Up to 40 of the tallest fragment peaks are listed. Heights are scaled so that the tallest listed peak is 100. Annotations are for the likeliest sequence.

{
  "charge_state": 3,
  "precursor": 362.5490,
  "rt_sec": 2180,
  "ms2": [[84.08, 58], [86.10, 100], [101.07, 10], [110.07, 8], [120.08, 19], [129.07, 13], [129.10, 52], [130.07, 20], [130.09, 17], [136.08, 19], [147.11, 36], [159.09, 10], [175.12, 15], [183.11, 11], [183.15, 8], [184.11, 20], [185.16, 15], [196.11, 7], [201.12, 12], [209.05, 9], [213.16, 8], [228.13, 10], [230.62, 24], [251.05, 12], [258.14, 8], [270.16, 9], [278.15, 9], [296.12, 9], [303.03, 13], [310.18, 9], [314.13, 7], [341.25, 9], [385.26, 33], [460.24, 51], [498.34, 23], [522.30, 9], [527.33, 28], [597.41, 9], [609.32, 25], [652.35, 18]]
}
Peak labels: 84.08 K-17 immonium | 86.10 L/I immonium | 129.10 y(1)-18 | 130.09 y(1)-17 | 147.11 y(1) | 159.09 W immonium | 230.62 y(4)(2+) | 258.14 y(2)-18 | 296.12 internal-PSE-18 | 314.13 internal-PSE | 341.25 b(3) | 460.24 y(4) | 527.33 b(4)
Top hit: KLVWVPSEK, 99%
Modifications: none
Theoretical neutral mass: 1084.6281 Da
Share of listed intensity explained: 52%
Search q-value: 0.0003
From protein: Myosin-11 (Myh11, O08638)
Residues: 34-42
Taxon: Mus musculus
Observed mass: 1084.625 Da
Residues whose order the peaks leave open: K1-V3, P6-E8
Probably co-isolated: GAVLPIR/2 at m/z 363.24, with 129.07 b(2) | 175.12 y(1) | 228.13 b(3) | 385.26 y(3) | 498.34 y(4) | 597.41 y(5)

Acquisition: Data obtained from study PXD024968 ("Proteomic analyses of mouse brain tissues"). The biological source of the sample is Mus musculus. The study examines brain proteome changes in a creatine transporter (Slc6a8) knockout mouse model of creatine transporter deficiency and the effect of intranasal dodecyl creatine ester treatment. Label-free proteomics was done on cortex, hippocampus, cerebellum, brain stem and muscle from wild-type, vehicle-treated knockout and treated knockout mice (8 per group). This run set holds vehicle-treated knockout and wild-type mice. The digestion used trypsin. Precursors were fragmented using HCD; instrument: Q Exactive HF.